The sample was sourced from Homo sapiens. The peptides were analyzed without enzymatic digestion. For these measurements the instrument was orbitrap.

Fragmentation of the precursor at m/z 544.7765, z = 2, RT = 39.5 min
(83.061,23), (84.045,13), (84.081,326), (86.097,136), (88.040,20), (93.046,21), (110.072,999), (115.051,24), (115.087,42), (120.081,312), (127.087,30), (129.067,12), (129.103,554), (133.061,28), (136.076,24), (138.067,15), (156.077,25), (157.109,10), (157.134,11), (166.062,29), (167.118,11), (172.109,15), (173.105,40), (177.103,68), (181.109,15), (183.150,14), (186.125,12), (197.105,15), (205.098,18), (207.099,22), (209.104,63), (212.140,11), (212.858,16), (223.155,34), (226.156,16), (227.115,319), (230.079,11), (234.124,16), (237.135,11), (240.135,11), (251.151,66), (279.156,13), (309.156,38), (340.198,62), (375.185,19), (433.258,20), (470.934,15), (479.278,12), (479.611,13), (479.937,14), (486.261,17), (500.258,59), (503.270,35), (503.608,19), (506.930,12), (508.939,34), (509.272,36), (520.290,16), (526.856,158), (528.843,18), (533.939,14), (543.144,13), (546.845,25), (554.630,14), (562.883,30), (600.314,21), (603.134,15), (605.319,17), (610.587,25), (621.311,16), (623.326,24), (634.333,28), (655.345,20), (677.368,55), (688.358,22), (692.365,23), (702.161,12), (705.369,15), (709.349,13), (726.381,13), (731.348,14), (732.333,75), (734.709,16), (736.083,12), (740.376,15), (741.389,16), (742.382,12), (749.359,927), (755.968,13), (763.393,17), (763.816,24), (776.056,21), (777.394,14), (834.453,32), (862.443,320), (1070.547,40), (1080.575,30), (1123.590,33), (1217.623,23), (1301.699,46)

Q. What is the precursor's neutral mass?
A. Taking the proton mass 1.00728 off the m/z and then multiplying by 2 gives 1087.538 Da.

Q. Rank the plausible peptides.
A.
* RLYSNDIHA, 0.90

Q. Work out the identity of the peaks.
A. {"y2": 227.12, "y3": 340.20, "b3": 433.26, "b4": 520.29, "b5": 634.33, "b6": 749.36, "b6^2": 375.19, "b7": 862.44, "b8^2": 500.26, "y2-H2O": 209.10, "b4-NH3": 503.27, "b5-NH3^2": 309.16, "b6-H2O": 731.35, "b6-NH3": 732.33, "a7": 834.45, "internal-IH-CO": 223.16, "internal-ND": 230.08, "internal-IH": 251.15, "immonium L/I": 86.10, "immonium D": 88.04, "immonium H": 110.07, "immonium Y": 136.08}

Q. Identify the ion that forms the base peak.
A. At m/z 110.072: immonium H, corresponding to the immonium ion of histidine.

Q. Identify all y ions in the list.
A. y2 and y3.

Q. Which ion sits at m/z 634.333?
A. The peak at m/z 634.333 belongs to b5, i.e. the first 5 residues (RLYSN), charge 1+.

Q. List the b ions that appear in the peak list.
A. b3, b4, b5, b6, b7 and b8.